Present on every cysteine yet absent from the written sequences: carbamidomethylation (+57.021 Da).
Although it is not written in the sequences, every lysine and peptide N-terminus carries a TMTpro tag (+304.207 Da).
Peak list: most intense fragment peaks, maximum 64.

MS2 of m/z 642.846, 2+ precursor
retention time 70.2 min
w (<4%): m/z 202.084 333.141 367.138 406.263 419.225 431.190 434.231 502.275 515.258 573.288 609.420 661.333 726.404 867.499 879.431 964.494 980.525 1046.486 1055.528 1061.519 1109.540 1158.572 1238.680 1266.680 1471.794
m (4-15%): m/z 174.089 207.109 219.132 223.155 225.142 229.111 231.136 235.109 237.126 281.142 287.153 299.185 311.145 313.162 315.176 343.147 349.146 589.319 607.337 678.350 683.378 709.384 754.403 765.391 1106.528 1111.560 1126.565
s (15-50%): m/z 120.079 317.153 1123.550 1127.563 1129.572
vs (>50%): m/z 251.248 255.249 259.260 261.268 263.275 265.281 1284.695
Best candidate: TNSFLNER (confidence 0.90)
Modifications: only the fixed ones
Molecular formula: C49[13C]7H90N14[15N]2O18
Backbone bonds with an ion: 5 of 7
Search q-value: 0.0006
Measured neutral mass: 1283.677 Da
Matched peaks: 678.35 = y5 | 765.39 = y6 | 879.43 = y7 | 406.26 = b1 | 607.34 = b3 | 754.40 = b4 | 867.50 = b5 | 661.33 = y5-NH3 | 589.32 = b3-H2O | 964.49 = b6-NH3 | 1284.70 = parent | 120.08 = F immonium

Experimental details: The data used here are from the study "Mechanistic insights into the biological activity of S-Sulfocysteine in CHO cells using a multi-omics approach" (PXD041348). Sample: Cricetulus griseus. The study examines how S-sulfocysteine, a cysteine derivative used in feeds, is taken up and metabolized by antibody-producing CHO-K1 GS cells during a fed-batch process. Cells fed cysteine or S-sulfocysteine were sampled over culture days for metabolomics and TMT-based proteomics. These runs are high-pH fractions of one TMT-multiplexed day-10 proteome sample. Conditions of this sample: run type: fraction series; strain: CHO-K1 GS; material: cells; extract: tryptic peptides, high pH reversed-phase fraction; fraction: fraction 2. Digested with trypsin. Mass spectrometer used: timsTOF Pro.